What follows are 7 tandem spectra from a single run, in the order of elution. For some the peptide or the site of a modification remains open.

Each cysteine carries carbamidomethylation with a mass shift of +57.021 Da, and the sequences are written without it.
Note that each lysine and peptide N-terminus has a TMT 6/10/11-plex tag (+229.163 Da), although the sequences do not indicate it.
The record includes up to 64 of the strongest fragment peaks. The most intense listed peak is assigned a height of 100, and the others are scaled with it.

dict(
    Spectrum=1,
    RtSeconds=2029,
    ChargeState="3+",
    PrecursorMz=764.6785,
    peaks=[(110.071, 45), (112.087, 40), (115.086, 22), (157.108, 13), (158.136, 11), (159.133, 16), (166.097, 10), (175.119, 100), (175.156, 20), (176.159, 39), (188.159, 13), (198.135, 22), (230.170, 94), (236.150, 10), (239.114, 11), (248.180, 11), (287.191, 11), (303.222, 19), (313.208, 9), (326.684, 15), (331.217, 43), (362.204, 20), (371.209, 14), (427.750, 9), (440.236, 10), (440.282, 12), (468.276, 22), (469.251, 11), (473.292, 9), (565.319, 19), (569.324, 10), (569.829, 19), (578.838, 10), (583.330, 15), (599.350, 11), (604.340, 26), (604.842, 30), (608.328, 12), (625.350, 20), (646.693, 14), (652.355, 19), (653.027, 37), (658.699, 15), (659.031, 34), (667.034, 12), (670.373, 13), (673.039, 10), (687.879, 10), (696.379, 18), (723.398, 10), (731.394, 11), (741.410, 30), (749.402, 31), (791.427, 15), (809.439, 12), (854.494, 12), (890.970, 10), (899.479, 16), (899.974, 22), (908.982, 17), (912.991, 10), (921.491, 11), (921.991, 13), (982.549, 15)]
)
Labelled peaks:
- 175.119: y1
- 331.217: b1
- 468.276: b2
- 569.324: b3
- 670.373: b4
- 741.410: b5
- 371.209: b5^2
- 854.494: b6
- 427.750: b6^2
- 982.549: b8
- 569.829: b9^2
- 157.108: y1-H2O
- 313.208: y2-H2O
- 625.350: y6-H3PO4
- 652.355: b4-H2O
- 326.684: b4-H2O^2
- 723.398: b5-H2O
- 362.204: b5-H2O^2
- 604.340: b10-H3PO4^2
- 303.222: a1
- 440.282: a2
- 110.071: imm. H
- 112.087: imm. R-NH3
- 230.170: tag ion
- 604.842: b10-H3PO4^2 iso1
Sequence: THTTALAGRS[Phospho]PS[Phospho]PAS[Phospho]GRR, 90%
Modified residues: phosphorylation on S10, phosphorylation on S12 and phosphorylation on S15 | Calculated mass: 2291.0177 Da | Mass error: -1.8 ppm | Bond coverage: 9 of 17 | Source protein: Serine/arginine repetitive matrix protein 2 (SRRM2, Q9UQ35) | Location: 286-303

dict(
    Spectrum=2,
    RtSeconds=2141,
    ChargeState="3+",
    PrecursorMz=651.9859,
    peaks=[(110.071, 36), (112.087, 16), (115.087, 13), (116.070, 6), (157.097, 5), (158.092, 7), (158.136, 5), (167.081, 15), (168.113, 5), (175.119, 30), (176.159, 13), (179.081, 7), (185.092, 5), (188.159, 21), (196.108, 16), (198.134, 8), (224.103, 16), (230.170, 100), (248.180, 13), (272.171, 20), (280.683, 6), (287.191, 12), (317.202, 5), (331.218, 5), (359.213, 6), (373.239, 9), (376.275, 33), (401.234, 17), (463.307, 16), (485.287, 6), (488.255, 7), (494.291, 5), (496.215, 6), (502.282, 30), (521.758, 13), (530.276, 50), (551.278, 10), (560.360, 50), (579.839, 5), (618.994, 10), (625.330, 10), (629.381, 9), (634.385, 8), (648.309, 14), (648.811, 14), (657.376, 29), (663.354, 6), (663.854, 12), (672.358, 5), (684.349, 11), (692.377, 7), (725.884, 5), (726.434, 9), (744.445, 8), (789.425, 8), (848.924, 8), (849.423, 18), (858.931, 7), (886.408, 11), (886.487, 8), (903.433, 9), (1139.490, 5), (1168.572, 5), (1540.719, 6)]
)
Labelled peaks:
- 376.275: y1
- 463.307: y2
- 560.360: y3
- 280.683: y3^2
- 744.445: y5
- 287.191: b1
- 401.234: b2
- 530.276: b3
- 684.349: b5
- 886.408: b7
- 521.758: b8^2
- 272.171: y3-NH3^2
- 629.381: y4-H2O
- 726.434: y5-H2O
- 485.287: y7-H3PO4^2
- 663.354: y11-H3PO4^2
- 648.309: b11-H3PO4^2
- 373.239: a2
- 502.282: a3
- 618.994: p-H3PO4^3
- 112.087: imm. R-NH3
- 230.170: tag ion
- 648.811: b11-H3PO4^2 iso1
- 663.854: y11-H3PO4^2 iso1
Sequence: GNEPGSDRS[Phospho]PSPSK selected as M+1, 75% or GNEPGSDRSPS[Phospho]PSK selected as M+1, 25%
The peaks do not settle the modification site.
Source protein: Regulation of nuclear pre-mRNA domain-containing protein 2 (RPRD2, Q5VT52) | Location: 920-933

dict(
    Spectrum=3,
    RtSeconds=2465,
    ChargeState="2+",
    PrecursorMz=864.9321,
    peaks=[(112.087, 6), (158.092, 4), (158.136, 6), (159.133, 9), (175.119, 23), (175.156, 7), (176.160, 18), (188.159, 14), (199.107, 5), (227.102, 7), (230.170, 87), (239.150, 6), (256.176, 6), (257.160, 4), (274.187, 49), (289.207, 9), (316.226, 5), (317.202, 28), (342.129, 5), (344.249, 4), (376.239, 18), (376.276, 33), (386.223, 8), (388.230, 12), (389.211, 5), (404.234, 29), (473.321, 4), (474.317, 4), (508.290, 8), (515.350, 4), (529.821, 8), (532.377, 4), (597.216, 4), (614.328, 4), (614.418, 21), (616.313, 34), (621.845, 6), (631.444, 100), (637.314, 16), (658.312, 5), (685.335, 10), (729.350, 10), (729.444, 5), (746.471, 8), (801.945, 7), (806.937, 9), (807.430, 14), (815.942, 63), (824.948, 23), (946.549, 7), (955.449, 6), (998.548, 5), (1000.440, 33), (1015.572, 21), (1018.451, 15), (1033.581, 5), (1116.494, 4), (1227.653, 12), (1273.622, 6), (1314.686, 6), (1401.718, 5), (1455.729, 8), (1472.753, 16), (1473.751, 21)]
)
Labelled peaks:
- 376.276: y1
- 532.377: y2
- 631.444: y3
- 746.471: y4
- 946.549: y6
- 317.202: b1
- 404.234: b2
- 616.313: b4
- 515.350: y2-NH3
- 614.418: y3-NH3
- 729.444: y4-NH3
- 1015.572: y7-H3PO4
- 508.290: y7-H3PO4^2
- 1227.653: y9-H3PO4
- 614.328: y9-H3PO4^2
- 1314.686: y10-H3PO4
- 386.223: b2-H2O
- 685.335: b5-H3PO4
- 1000.440: b8-H3PO4
- 289.207: a1
- 376.239: a2
- 815.942: p-H3PO4^2
- 256.176: internal-VR
- 112.087: imm. R-NH3
- 230.170: tag ion
Sequence: SSPDS[Phospho]AEDVRK, 99%
Modified residues: phosphorylation on S5 | Calculated mass: 1727.8497 Da | Mass error: -0.0 ppm | Bond coverage: 8 of 10 | Peptide ends: one end was not made by the enzyme

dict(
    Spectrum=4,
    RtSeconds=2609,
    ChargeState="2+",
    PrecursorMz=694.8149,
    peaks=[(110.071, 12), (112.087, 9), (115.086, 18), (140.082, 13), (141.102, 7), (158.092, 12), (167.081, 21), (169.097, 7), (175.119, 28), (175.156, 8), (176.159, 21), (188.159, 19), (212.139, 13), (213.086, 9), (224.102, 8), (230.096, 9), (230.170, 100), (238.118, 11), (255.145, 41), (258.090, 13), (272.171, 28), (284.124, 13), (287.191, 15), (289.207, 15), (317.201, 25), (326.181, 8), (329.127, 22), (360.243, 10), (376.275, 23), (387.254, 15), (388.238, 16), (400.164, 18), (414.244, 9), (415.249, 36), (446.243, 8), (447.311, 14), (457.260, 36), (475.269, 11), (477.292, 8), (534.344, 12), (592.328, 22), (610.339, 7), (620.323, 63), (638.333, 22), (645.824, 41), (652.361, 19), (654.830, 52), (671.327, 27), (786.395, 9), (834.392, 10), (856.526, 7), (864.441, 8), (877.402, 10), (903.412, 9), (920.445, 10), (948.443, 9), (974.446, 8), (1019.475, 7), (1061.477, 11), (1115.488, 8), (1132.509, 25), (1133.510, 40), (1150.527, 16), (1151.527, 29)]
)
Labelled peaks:
- 175.119: y1
- 272.171: y2
- 414.244: y4
- 671.327: y6
- 834.392: y7
- 317.201: b1
- 388.238: b2
- 158.092: y1-NH3
- 255.145: y2-NH3
- 326.181: y3-NH3
- 903.412: y8-H3PO4
- 974.446: y9-H3PO4
- 457.260: b3-H3PO4
- 620.323: b4-H3PO4
- 877.402: b6-H3PO4
- 948.443: b7-H3PO4
- 1019.475: b8-H3PO4
- 289.207: a1
- 360.243: a2
- 645.824: p-H3PO4^2
- 329.127: internal-PCA
- 400.164: internal-PCAA
- 112.087: imm. R-NH3
- 230.170: tag ion
Sequence: SAS[Phospho]YPCAAPR, 99%
Modified residues: phosphorylation on S3 | Calculated mass: 1387.6158 Da | Mass error: -0.4 ppm | Bond coverage: 7 of 9 | Source protein: Autophagy-related protein 9A (ATG9A, Q7Z3C6) | Location: 759-768

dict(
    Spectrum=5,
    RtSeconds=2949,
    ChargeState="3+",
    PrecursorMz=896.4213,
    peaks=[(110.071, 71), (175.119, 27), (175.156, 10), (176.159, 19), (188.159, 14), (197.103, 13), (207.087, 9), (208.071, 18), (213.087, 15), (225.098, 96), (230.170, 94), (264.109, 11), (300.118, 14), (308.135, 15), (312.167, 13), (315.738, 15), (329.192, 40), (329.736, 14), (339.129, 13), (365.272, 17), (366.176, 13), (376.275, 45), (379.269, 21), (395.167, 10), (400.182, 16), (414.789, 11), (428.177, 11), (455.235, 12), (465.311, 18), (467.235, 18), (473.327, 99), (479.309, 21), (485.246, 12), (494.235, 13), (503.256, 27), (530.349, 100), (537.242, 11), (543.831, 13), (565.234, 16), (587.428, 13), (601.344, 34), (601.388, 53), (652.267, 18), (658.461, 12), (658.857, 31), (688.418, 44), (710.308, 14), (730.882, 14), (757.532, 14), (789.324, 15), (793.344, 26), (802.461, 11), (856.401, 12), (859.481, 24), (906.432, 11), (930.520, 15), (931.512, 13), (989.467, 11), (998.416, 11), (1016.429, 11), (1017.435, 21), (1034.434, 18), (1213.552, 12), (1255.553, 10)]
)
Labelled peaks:
- 175.119: y1
- 329.192: y3
- 503.256: y5
- 1034.434: y10
- 587.428: b1
- 658.461: b2
- 329.736: b2^2
- 757.532: b3
- 379.269: b3^2
- 414.789: b4^2
- 479.309: b5^2
- 543.831: b6^2
- 601.344: b7^2
- 658.857: b8^2
- 312.167: y3-NH3
- 485.246: y5-H2O
- 1016.429: y10-H2O
- 230.170: tag ion
Sequence: KAVAEEDN[Deamidated]GS[Phospho]IGEETDSSPGR, 85% or other, 15%
Modified residues: deamidation on N8 and phosphorylation on S10 | Calculated mass: 2686.2377 Da | Mass error: +1.6 ppm | Bond coverage: 12 of 20 | Source protein: Stromal interaction molecule 1 (STIM1, Q13586) | Location: 651-671

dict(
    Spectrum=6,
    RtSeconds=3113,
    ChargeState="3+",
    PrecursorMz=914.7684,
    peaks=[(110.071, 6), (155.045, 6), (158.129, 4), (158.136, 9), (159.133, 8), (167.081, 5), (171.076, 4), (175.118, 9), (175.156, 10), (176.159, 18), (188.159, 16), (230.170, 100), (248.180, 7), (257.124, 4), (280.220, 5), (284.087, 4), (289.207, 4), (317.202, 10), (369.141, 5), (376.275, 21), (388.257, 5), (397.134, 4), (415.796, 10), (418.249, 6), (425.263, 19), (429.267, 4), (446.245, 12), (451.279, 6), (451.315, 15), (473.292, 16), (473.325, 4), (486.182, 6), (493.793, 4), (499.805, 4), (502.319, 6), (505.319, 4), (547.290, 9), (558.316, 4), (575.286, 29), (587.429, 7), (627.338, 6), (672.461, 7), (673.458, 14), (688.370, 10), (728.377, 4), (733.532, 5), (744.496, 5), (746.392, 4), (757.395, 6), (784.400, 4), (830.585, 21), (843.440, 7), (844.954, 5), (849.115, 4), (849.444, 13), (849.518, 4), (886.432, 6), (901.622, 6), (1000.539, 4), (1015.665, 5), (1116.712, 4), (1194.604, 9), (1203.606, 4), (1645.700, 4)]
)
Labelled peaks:
- 376.275: y1
- 733.532: y2
- 830.585: y3
- 415.796: y3^2
- 901.622: y4
- 451.315: y4^2
- 1015.665: y5
- 1116.712: y6
- 317.202: b1
- 446.245: b2
- 575.286: b3
- 688.370: b4
- 757.395: b5-H3PO4
- 886.432: b6-H3PO4
- 289.207: a1
- 418.249: a2
- 547.290: a3
- 230.170: tag ion
Sequence: SEEIS[Phospho]ESES[Phospho]EETNAPKK selected as M+1, 45% or SEEIS[Phospho]ES[Phospho]ESEETNAPKK selected as M+1, 45% or SEEISES[Phospho]ES[Phospho]EETNAPKK selected as M+1, 10%
The peaks do not settle the modification site.
Source protein: Atrophin-1 (ATN1, P54259) | Location: 73-89

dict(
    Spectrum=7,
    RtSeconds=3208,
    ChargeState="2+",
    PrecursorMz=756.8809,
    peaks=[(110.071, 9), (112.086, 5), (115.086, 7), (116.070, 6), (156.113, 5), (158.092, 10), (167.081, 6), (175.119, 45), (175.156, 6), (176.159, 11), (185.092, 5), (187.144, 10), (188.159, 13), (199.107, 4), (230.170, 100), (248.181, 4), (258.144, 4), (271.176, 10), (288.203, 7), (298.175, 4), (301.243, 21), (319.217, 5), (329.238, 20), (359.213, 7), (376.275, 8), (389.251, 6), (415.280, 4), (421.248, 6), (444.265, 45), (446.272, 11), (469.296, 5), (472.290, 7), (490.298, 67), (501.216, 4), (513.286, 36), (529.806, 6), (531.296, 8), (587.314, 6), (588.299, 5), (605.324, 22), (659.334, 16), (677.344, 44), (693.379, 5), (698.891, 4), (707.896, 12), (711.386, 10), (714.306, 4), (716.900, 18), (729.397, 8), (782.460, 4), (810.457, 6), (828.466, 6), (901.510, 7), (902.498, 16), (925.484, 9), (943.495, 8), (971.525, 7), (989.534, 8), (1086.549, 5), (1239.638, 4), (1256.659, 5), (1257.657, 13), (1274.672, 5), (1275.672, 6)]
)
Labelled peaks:
- 175.119: y1
- 288.203: y2
- 389.251: y3
- 329.238: b1
- 444.265: b2
- 531.296: b3
- 729.397: b5
- 828.466: b6
- 943.495: b7
- 158.092: y1-NH3
- 271.176: y2-NH3
- 472.290: y4-H3PO4
- 587.314: y5-H3PO4
- 1086.549: y10-H3PO4
- 513.286: b3-H2O
- 711.386: b5-H2O
- 810.457: b6-H2O
- 925.484: b7-H2O
- 301.243: a1
- 707.896: p-H3PO4^2
- 298.175: internal-PTV
- 112.086: imm. R-NH3
- 230.170: tag ion
Sequence: VDSPTVN[Deamidated]T[Phospho]TLR, 90%
Modified residues: deamidation on N7 and phosphorylation on T8 | Calculated mass: 1511.7435 Da | Mass error: +2.4 ppm | Bond coverage: 9 of 10 | Source protein: Kinesin light chain 2 (KLC2, Q9H0B6) | Location: 443-453

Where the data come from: The material is from Homo sapiens. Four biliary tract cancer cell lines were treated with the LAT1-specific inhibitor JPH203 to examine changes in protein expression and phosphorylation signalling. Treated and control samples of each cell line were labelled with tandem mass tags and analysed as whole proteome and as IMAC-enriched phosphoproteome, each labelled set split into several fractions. Experimental condition: strain: KKU-100; material: biliary tract cancer cells; extract: IMAC phosphopeptide enrichment. Proteins were digested with trypsin. The peptides were measured on Q Exactive.